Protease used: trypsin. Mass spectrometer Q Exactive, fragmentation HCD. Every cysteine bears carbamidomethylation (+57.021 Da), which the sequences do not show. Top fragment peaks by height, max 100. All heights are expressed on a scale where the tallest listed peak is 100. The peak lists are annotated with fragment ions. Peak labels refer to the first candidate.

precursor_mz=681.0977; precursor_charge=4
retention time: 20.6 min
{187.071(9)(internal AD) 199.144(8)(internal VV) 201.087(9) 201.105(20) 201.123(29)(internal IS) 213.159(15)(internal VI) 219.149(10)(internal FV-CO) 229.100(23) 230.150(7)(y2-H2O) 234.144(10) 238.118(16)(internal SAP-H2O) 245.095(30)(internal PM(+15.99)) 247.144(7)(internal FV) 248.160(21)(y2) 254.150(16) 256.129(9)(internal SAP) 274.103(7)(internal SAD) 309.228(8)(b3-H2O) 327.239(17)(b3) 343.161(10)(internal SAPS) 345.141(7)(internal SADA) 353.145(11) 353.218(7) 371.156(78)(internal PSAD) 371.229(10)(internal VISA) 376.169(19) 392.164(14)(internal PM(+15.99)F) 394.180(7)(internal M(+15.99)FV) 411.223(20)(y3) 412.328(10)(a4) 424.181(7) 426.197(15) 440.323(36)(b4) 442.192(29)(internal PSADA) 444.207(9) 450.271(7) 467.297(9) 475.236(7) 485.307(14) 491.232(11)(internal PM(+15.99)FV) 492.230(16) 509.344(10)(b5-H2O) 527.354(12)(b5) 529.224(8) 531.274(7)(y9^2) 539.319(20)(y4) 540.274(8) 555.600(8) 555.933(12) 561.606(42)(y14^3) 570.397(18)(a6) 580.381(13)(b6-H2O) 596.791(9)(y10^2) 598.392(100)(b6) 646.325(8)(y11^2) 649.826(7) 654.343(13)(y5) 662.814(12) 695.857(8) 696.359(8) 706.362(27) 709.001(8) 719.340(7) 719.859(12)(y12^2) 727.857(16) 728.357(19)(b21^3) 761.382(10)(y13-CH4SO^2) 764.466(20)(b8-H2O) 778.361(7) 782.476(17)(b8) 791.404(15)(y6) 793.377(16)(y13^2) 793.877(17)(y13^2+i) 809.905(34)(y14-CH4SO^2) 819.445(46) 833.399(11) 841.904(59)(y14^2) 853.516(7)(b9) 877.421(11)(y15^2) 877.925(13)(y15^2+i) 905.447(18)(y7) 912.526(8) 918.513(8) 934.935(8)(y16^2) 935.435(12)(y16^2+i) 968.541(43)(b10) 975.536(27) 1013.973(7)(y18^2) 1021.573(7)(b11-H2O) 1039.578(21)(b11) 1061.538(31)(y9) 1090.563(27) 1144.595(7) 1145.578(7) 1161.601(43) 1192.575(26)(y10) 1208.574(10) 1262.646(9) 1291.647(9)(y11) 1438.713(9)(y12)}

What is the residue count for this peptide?
Residues: 25.

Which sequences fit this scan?
KVVISAPSADAPM(+15.99)FVMGVNHDKYTK
Confidence in the match: 0.99

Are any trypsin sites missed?
Yes; the enzyme missed 2, after K1 and K22.